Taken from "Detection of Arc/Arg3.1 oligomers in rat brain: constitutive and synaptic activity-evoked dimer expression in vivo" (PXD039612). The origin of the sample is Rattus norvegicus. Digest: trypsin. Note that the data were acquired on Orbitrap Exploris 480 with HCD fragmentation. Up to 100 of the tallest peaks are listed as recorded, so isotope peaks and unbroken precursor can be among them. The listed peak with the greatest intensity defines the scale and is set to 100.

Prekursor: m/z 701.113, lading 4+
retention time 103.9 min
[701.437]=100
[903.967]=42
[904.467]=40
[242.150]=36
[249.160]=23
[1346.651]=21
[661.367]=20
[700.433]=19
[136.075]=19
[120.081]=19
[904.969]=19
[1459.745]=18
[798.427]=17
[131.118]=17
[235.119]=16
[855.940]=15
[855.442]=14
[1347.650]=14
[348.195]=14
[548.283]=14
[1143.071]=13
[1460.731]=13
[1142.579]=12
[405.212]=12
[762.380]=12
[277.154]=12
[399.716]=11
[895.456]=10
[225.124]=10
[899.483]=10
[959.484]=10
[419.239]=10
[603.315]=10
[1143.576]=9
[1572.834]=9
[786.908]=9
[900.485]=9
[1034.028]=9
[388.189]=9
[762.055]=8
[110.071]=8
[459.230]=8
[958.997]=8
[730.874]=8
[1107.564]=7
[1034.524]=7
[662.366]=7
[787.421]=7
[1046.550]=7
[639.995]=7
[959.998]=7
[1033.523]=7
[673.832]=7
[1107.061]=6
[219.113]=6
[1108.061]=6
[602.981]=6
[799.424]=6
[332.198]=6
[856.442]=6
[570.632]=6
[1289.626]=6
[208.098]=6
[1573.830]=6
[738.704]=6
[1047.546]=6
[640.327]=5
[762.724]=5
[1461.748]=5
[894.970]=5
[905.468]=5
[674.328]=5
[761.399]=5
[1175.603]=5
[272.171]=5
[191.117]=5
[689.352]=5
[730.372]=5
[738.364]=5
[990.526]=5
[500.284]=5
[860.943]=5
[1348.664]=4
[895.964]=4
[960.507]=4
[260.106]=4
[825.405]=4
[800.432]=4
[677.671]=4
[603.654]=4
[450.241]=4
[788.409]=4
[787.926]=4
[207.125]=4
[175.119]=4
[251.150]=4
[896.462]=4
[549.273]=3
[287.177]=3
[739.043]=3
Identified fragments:
mz,ion
175.119,y1
272.171,y2
419.239,y3
548.283,y4
661.367,y5
798.427,y6
399.716,y6++
899.483,y7
450.241,y7++
1046.550,y8
1175.603,y9
1289.626,y10
1346.651,y11
673.832,y11++
1459.745,y12
730.372,y12++
1572.834,y13
786.908,y13++
855.442,y14++
570.632,y14+++
903.967,y15++
602.981,y15+++
1033.523,y17++
689.352,y17+++
1107.061,y18++
738.364,y18+++
1142.579,y19++
762.055,y19+++
242.150,b2
405.212,b3
894.970,y15-H2O++
895.456,y15-NH3++
958.997,y16-H2O++
959.484,y16-NH3++
225.124,b2-NH3
388.189,b3-NH3
500.284,b4-H2O
191.117,internal AF-CO
207.125,internal PH-CO
219.113,internal AF
235.119,internal PH
249.160,internal YL-CO
251.150,internal HL
260.106,internal MQ
277.154,internal YL
332.198,internal LAF
348.195,internal YLA
110.071,Imm-H
120.081,Imm-F
136.075,Imm-Y
603.315,y15+++ M+1
603.654,y15+++ M+2
662.366,y5 M+1
674.328,y11++ M+1
730.874,y12++ M+1
738.704,y18+++ M+1
739.043,y18+++ M+2
799.424,y6 M+1
800.432,y6 M+2
855.940,y14++ M+1
856.442,y14++ M+2
895.964,y15-NH3++ M+1
896.462,y15-NH3++ M+2
900.485,y7 M+1
904.467,y15++ M+1
904.969,y15++ M+2
905.468,y15++ M+3
1034.028,y17++ M+1
1034.524,y17++ M+2
1047.546,y8 M+1
1107.564,y18++ M+1
1108.061,y18++ M+2
1143.071,y19++ M+1
1143.576,y19++ M+2
1347.650,y11 M+1
1348.664,y11 M+2
1573.830,y13 M+1
Sequences that fit:
  LQYLAFMQPHLLGNEFTHLEFPR	99%
PTMs: none | Calculated mass: 2800.4159 Da | Share of listed intensity explained: 75% | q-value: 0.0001 | Organism: Rattus norvegicus